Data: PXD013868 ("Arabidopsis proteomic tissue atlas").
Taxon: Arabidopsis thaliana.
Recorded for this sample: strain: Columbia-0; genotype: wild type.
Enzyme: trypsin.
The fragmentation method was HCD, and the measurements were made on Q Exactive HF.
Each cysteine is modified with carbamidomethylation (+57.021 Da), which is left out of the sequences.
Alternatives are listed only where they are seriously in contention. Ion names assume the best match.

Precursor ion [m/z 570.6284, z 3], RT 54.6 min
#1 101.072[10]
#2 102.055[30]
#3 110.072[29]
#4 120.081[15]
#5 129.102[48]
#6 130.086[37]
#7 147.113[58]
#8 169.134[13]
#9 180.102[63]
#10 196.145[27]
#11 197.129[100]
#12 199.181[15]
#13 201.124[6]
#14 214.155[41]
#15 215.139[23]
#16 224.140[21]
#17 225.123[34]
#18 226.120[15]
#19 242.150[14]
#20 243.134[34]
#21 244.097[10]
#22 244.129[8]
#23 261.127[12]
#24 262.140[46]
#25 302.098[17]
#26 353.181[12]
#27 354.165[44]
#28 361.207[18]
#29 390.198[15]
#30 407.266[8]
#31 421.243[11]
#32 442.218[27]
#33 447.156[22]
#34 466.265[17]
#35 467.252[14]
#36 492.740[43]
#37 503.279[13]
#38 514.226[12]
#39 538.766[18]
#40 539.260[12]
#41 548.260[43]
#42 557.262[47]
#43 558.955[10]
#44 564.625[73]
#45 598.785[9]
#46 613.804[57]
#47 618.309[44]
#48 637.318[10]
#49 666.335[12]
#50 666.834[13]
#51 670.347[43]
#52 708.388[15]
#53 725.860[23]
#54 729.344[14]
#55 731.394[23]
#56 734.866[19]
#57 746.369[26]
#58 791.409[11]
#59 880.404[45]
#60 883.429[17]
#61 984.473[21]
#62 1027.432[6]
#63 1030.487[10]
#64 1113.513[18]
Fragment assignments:
* 101.072 = a1
* 102.055 = immonium E
* 110.072 = immonium H
* 129.102 = y1-H2O
* 130.086 = y1-NH3
* 147.113 = y1
* 214.155 = a2
* 215.139 = internal LE-CO
* 224.140 = b2-H2O
* 225.123 = b2-NH3
* 242.150 = b2
* 243.134 = internal LE
* 244.129 = y2-H2O
* 262.140 = y2
* 353.181 = b3-H2O
* 354.165 = b3-NH3
* 361.207 = y3
* 442.218 = y7 2+
* 466.265 = b4-H2O
* 467.252 = b4-NH3
* 492.740 = y8 2+
* 548.260 = y9-H2O 2+
* 557.262 = y9 2+
* 564.625 = p-H2O 3+
* 613.804 = y10 2+
* 618.309 = y5
* 666.335 = b11-H2O 2+
* 666.834 = b11-H2O 2+ isotope
* 670.347 = y11 2+
* 708.388 = b6-H2O
* 725.860 = y12-H2O 2+
* 729.344 = y6-NH3
* 734.866 = y12 2+
* 746.369 = y6
* 791.409 = y13 2+
* 883.429 = y7
* 984.473 = y8
* 1113.513 = y9
First choice: QLELIETHQQEVDK
Assignment confidence: 99%
Runners-up: n/a
PTMs: none
Elemental formula: C73H120N20O27
Monoisotopic mass: 1708.8632 Da
Mass error: +0.1 ppm
Bond coverage: 12 of 13
Residues the ladder does not order: Q10-E11